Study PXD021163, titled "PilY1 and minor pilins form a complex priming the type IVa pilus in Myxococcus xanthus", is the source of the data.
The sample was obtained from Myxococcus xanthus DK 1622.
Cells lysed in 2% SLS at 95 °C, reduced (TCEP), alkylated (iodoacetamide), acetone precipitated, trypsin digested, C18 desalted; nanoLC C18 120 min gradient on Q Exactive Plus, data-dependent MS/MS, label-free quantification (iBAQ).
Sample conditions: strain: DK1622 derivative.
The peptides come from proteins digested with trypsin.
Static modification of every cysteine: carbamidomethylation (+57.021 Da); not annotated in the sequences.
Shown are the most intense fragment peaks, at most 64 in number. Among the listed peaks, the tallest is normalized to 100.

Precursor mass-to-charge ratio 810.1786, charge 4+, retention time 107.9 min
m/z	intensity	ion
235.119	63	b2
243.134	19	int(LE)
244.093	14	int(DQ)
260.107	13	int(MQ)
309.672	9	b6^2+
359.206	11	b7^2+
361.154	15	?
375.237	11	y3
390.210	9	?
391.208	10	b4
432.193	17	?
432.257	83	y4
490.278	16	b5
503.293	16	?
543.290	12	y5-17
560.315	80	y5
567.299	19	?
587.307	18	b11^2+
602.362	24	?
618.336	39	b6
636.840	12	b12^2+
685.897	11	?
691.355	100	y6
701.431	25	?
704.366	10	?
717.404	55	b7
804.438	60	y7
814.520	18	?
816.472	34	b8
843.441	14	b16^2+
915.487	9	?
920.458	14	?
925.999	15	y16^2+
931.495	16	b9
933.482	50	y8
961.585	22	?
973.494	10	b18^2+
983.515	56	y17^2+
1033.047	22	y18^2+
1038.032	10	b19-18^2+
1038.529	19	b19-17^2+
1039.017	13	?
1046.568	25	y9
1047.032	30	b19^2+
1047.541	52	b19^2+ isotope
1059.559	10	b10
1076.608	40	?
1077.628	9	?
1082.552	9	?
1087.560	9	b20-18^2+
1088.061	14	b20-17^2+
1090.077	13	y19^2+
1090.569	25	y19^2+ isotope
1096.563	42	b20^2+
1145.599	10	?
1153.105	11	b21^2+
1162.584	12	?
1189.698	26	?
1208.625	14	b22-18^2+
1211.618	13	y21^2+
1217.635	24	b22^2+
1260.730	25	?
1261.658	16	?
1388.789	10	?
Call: HPGVVQVVDQNVDAARPYFVLELMQGSLR
Conf.: very high, 99%
PTMs: none
Calculated monoisotopic mass: 3236.6765 Da
Mass error: +2.7 ppm
Intensity explained: 75%
Bonds covered: 21 of 28
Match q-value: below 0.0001
From protein: Serine-threonine protein kinase (MXAN_1088, Q1DDC5)
Species: Myxococcus xanthus
Neutral mass: 3236.685 Da